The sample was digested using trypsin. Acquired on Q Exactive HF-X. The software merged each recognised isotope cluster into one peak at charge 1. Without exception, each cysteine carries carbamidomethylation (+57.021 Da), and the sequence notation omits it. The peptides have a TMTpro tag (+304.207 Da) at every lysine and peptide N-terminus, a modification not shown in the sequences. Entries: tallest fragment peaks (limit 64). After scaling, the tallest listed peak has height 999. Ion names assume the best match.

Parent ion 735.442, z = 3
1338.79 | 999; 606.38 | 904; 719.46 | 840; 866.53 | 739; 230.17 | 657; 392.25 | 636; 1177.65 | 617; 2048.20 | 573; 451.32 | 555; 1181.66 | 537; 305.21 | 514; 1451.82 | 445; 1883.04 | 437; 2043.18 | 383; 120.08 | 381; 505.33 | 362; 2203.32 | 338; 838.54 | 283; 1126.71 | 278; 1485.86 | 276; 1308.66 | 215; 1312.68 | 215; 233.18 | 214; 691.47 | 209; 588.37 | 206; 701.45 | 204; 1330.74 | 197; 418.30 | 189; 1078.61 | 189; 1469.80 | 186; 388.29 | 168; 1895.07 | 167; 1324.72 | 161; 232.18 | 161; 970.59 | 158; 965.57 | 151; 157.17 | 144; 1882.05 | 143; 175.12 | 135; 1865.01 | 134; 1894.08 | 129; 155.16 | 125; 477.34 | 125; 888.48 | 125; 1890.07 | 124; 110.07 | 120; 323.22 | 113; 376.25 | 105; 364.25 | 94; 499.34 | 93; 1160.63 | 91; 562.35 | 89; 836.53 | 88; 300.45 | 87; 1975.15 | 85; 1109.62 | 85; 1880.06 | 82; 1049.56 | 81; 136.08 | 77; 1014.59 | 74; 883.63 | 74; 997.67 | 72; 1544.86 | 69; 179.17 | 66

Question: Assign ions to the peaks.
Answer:
451.32	y1 +K
883.63	y2 +K
997.67	y3 +N
499.34	y3²⁺
1126.71	y4 +E
1338.79	y6 +PD
1485.86	y7 +F
392.25	b1 +S
505.33	b2 +I
606.38	b3 +T
719.46	b4 +L
866.53	b5 +F
1078.61	b7 +PD
588.37	b3-H2O
701.45	b4-H2O
364.25	a1
477.34	a2
691.47	a4
838.54	a5
888.48	internal-PDENK
120.08	imm F
305.21	cleaved tag

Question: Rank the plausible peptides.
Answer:
1) SITLFPDENKK (99%)